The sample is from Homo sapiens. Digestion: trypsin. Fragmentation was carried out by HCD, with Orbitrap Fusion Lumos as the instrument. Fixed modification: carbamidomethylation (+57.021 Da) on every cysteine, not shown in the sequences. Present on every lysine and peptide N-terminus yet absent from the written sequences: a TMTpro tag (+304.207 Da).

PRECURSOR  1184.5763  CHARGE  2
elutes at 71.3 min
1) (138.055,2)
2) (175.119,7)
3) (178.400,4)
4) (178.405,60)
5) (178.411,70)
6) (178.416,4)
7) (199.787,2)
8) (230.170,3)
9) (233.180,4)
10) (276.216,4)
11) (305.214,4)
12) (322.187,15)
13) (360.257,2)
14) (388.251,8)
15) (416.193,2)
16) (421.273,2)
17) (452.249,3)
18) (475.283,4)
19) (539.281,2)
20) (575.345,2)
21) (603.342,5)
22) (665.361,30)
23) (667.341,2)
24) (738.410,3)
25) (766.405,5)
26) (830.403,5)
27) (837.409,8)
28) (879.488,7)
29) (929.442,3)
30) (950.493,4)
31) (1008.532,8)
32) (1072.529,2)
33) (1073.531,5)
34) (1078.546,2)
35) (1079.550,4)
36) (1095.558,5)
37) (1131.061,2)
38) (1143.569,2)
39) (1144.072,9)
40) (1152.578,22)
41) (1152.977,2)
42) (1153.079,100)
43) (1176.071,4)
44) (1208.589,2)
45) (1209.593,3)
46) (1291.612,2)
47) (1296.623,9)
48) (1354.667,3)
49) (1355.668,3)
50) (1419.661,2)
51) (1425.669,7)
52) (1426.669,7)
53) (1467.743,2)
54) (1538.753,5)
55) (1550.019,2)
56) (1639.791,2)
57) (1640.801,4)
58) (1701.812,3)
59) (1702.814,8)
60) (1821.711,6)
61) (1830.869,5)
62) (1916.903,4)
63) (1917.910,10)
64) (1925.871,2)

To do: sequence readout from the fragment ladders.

Neutral precursor mass: 2367.138 Da, from m/z 1184.5763 at charge 2+.

y series, reading in from the C-terminus, initial value water plus a proton (19.018):
y1 175.119: +156.101 = R
y2 322.187: +147.068 = F
y? 665.361: +343.174 = residues not identified by this step
y? 837.409: +172.048 = maybe D + G; order not shown
y? 950.493: +113.084 = L/I
y? 1078.546: +128.053 = Q
y? 1209.593: +131.047 = M
y? 1296.623: +87.030 = S
y? 1425.669: +129.046 = E
y? 1538.753: +113.084 = L/I
y? 1701.812: +163.059 = Y
y? 1916.903: +215.091 = maybe N + T, or Q + S; order not shown
From the last y ion to the intact peptide (MH+): 451.24 = M(+15.99) with the terminal +304.21

b series from the N-terminal end, starting value H+ (1.007):
b1 452.249: +451.242 = M(+15.99) with the terminal +304.21
b2 539.281: +87.032 = S
b3 667.341: +128.060 = Q
b4 830.403: +163.062 = Y
b6 1072.529: +242.126 = maybe E + L/I; order not shown
b? 1917.910: +845.381 = residues not identified by this step
Whole peptide (MH+, less water) minus the last b ion: 432.22 = residues not identified by this step

Given the precursor mass, the b ion at 1917.910 and the y ion at 665.361 break bonds that are 214.12 apart: maybe L/I + T; order not shown
Given the precursor mass, the b ion at 1917.910 and the y ion at 322.187 break bonds that are 129.06 apart: E

These steps get as far as M(ox)SQYLESMQL{172.048}{214.12}EFR, leaving the gaps open. Leu and Ile weigh the same, so both are written L.

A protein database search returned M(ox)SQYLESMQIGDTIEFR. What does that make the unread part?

- GD: calculated 172.048, observed 172.048
- TI: calculated 214.132, observed 214.12
Whole peptide: calculated 2367.141 Da, measured 2367.138.

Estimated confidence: confident
Marked peaks: y(5) at 665.361, p-CH4SO(2+) at 1152.578, y(2) at 322.187, b(14) at 1917.910, y(11) at 1296.623, y(7) at 837.409, b(6)-CH4SO at 1008.532, y(1) at 175.119, y(12) 13C at 1426.669, y(12) at 1425.669, b(5)-CH4SO at 879.488, y(13) at 1538.753, b(4)-CH4SO at 766.405, b(4) at 830.403, b(7)-CH4SO at 1095.558, b(3)-CH4SO at 603.342, tag ion at 305.214, b(12)-CH4SO 13C at 1640.801, y(16) at 1916.903, p-NH3(2+) at 1176.071, b(2)-CH4SO at 475.283, y(8) at 950.493, b(9)-CH4SO 13C at 1355.668, y(14) at 1701.812, b(1) at 452.249, b(9)-CH4SO at 1354.667, y(10) at 1209.593, b(6) at 1072.529, b(12)-CH4SO at 1639.791, b(2) at 539.281, y(9) at 1078.546, b(10)-CH4SO at 1467.743, b(3) at 667.341